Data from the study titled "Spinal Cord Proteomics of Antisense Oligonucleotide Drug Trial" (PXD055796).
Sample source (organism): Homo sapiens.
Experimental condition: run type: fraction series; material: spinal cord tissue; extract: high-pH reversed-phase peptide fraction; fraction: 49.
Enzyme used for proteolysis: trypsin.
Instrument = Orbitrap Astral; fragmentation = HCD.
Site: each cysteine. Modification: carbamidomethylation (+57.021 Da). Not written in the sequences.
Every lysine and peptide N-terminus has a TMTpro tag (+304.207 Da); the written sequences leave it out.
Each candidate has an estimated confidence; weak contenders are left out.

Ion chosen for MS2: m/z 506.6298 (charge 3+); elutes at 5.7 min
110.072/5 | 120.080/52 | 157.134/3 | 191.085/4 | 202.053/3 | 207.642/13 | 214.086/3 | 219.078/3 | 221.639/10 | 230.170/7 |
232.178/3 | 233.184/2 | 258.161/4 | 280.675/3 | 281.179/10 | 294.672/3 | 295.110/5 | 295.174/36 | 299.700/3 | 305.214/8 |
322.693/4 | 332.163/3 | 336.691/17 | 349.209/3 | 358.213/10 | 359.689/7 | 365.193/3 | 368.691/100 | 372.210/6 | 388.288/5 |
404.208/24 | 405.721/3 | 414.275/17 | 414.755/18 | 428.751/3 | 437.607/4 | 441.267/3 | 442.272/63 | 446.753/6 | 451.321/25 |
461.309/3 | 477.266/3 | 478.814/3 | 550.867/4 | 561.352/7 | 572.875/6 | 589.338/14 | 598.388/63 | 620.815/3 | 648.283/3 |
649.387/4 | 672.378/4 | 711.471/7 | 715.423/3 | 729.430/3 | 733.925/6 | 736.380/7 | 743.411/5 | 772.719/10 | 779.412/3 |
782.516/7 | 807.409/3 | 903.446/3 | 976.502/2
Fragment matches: 451.321 is y1+ +K, 598.388 is y2+ +F, 299.700 is y2++, 711.471 is y3+ +I, 782.516 is y4+ +A, 442.272 is b1+ +H, 221.639 is b1++, 589.338 is b2+ +F, 295.174 is b2++, 736.380 is b3+ +M[Oxidation], 368.691 is b3++, 807.409 is b4+ +A, 404.208 is b4++, 672.378 is b3-CH4SO+, 359.689 is b3-H2O++, 743.411 is b4-CH4SO+, 414.275 is a1+, 561.352 is a2+, 191.085 is int(M[Oxidation]A-CO), 219.078 is int(M[Oxidation]A), 295.110 is int(FM[Oxidation]), 332.163 is int(M[Oxidation]AI), 110.072 is H immonium, 120.080 is F immonium, 305.214 is cleaved tag
Call: HFM[Oxidation]AIFK, 0.99
Modifications: oxidation on M3
Formula: C60[13C]14H114N12[15N]4O15S
Calculated mass: 1516.8721 Da
Error: -3.0 ppm
Intensity explained: 71%
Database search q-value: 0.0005
Protein: Advillin (AVIL, O75366)
Taxon: Homo sapiens
Neutral mass: 1516.868 Da
Stretches of unproven order: none